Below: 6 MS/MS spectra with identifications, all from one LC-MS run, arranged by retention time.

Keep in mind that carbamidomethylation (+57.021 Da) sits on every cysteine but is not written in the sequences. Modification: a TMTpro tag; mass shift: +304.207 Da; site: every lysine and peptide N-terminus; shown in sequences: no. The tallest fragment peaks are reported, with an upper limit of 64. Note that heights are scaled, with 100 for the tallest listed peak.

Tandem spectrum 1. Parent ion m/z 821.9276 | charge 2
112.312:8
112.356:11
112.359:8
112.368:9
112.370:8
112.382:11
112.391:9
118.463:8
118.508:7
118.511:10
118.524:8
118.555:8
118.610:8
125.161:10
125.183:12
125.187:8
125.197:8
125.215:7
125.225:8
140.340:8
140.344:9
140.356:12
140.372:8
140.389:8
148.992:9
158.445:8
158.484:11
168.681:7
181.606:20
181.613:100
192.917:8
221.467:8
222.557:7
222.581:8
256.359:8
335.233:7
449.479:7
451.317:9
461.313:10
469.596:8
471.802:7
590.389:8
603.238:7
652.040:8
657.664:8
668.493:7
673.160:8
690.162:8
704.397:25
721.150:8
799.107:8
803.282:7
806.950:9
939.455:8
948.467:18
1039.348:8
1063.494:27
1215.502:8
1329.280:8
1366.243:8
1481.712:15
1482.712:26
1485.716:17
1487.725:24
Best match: RGADEDDEK
Match probability: 90%
Annotation: 451.317 is y1; 461.313 is b1; 704.397 is b4; 939.455 is y5; 948.467 is b6; 1063.494 is b7

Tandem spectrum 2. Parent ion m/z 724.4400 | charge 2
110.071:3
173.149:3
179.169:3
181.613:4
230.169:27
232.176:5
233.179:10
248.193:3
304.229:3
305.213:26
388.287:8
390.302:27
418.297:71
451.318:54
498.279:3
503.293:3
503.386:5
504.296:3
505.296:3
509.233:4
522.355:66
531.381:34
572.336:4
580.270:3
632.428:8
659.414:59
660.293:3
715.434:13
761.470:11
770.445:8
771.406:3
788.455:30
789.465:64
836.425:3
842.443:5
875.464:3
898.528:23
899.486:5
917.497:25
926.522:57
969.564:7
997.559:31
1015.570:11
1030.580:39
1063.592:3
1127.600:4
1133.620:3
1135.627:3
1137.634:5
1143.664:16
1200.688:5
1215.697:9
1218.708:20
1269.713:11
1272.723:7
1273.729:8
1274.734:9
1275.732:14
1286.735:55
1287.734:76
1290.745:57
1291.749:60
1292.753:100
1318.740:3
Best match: LLEEHAK
Match probability: 99%
Annotation: 110.071 is imm(H); 305.213 is intact tag; 390.302 is a1; 418.297 is b1; 451.318 is y1; 503.386 is a2; 509.233 is int LEEH; 522.355 is y2; 531.381 is b2; 632.428 is a3; 659.414 is y3; 715.434 is p-H2O^2; 761.470 is a4; 770.445 is y4-H2O; 788.455 is y4; 789.465 is b4; 898.528 is a5; 899.486 is y5-H2O; 917.497 is y5; 926.522 is b5; 969.564 is a6; 997.559 is b6; 1030.580 is y6

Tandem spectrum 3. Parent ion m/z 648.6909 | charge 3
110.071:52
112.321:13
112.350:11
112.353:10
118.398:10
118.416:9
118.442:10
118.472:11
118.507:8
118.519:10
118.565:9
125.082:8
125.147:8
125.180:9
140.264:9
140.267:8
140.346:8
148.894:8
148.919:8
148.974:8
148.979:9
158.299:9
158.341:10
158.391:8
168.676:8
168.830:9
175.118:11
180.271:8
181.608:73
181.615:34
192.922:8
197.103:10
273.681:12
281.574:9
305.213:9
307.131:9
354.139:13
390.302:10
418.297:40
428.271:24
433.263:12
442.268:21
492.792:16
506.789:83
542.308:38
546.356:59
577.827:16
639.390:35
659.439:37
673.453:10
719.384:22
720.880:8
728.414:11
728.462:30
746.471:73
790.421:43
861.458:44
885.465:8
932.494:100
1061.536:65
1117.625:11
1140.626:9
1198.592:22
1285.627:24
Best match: LQISHEAAACITGLR
Match probability: 99%
Annotation: 110.071 is imm(H); 175.118 is y1; 305.213 is intact tag; 354.139 is int SHE; 390.302 is a1; 418.297 is b1; 433.263 is b5-H2O^2; 442.268 is b5^2; 506.789 is b6^2; 542.308 is b7^2; 546.356 is b2; 577.827 is b8^2; 659.439 is b3; 719.384 is y6; 728.462 is b4-H2O; 746.471 is b4; 790.421 is y7; 861.458 is y8; 932.494 is y9; 1061.536 is y10; 1198.592 is y11; 1285.627 is y12

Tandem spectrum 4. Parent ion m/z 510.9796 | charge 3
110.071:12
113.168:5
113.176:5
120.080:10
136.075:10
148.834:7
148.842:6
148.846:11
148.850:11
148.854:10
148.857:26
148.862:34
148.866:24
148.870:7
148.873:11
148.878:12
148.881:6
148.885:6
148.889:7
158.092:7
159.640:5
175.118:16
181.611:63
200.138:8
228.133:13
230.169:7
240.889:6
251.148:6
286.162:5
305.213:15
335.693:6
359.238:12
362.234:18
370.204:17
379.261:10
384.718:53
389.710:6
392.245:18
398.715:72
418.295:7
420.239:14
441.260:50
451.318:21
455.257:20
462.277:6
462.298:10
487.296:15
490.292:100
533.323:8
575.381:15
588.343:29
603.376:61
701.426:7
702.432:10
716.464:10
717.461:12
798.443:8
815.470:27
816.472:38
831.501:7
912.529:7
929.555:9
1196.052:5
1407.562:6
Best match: GQILNLTQALR
Match probability: 99%
Annotation: 158.092 is y1-NH3; 175.118 is y1; 286.162 is y5-NH3^2; 305.213 is intact tag; 359.238 is y3; 362.234 is b1; 462.298 is a2; 487.296 is y4; 490.292 is b2; 575.381 is a3; 588.343 is y5; 603.376 is b3; 701.426 is y6; 716.464 is b4; 798.443 is y7-NH3; 815.470 is y7

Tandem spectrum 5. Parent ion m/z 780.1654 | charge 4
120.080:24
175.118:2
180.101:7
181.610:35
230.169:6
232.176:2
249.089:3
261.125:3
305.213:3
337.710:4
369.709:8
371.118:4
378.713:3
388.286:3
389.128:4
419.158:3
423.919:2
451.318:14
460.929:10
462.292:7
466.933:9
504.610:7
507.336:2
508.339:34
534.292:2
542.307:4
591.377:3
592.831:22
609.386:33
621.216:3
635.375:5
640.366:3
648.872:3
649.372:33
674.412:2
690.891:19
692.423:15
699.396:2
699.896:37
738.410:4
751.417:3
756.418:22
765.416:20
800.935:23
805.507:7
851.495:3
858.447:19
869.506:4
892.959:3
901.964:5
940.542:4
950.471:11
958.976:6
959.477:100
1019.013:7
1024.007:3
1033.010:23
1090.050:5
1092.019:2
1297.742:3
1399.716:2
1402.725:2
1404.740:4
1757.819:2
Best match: KADCTITMADSDFLALM[+15.9949]TGK
Match probability: 99%
Annotation: 120.080 is imm(F); 249.089 is int M[+15.9949]T; 261.125 is int LM[+15.9949]; 305.213 is intact tag; 369.709 is y4-H2O^2; 378.713 is y4^2; 389.128 is int ADSD; 419.158 is int TMAD; 451.318 is y1; 462.292 is b3^2; 508.339 is y2; 542.307 is b4^2; 591.377 is y3-H2O; 592.831 is b5^2; 609.386 is y3; 640.366 is b6-H2O^2; 649.372 is b6^2; 690.891 is b7-H2O^2; 692.423 is y4-CH4SO; 699.896 is b7^2; 738.410 is y4-H2O; 756.418 is y4; 765.416 is b8^2; 800.935 is b9^2; 805.507 is y5-CH4SO; 851.495 is y5-H2O; 858.447 is b10^2; 869.506 is y5; 892.959 is b11-H2O^2; 901.964 is b11^2; 940.542 is y6; 950.471 is b12-H2O^2; 958.976 is y15-NH3^2; 959.477 is b12^2; 1024.007 is b13-H2O^2; 1033.010 is b13^2; 1297.742 is b6

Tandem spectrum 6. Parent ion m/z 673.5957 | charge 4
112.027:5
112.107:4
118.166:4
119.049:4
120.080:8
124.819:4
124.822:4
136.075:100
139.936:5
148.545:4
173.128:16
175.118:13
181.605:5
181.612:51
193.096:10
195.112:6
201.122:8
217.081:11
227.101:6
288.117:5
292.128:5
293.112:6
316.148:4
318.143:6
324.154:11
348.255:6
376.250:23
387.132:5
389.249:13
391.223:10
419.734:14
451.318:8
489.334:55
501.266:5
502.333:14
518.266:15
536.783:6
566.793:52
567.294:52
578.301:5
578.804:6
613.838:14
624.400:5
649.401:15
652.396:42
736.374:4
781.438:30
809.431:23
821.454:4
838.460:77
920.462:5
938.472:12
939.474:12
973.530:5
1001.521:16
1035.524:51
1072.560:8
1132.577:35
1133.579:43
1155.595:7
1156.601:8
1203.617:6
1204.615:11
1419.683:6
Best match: ALYEGYATVTDAPPECFLTLR
Match probability: 99%
Annotation: 120.080 is imm(F); 136.075 is imm(Y); 173.128 is int TV-CO; 175.118 is y1; 195.112 is int PP; 201.122 is int TV; 217.081 is int TD; 227.101 is int PE; 288.117 is int TDA; 292.128 is int GYA; 293.112 is int YE; 316.148 is int VTD; 324.154 is int PPE; 348.255 is a1; 376.250 is b1; 387.132 is int PEC; 389.249 is y3; 489.334 is b2; 502.333 is y4; 518.266 is y8^2; 566.793 is y9^2; 567.294 is y9^2 13C; 624.400 is a3; 649.401 is y5; 652.396 is b3; 781.438 is b4; 809.431 is y6; 838.460 is b5; 920.462 is y7-H2O; 938.472 is y7; 939.474 is y7 13C; 973.530 is a6; 1001.521 is b6; 1035.524 is y8; 1072.560 is b7; 1132.577 is y9; 1133.579 is y9 13C; 1155.595 is b8-H2O; 1156.601 is b8-H2O 13C; 1203.617 is y10; 1419.683 is y12

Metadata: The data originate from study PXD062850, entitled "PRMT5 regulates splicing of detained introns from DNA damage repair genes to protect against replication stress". Source organism: Homo sapiens. Urea lysis, reduction and alkylation, chloroform-methanol precipitation, LysC/trypsin digestion, TMT labelling, basic pH reversed-phase fractionation (96 concatenated to 24, 12 analysed), LC-MS/MS on Orbitrap Eclipse. Protein digestion was performed with trypsin. Fragment spectra were generated by HCD and measured on Orbitrap Eclipse.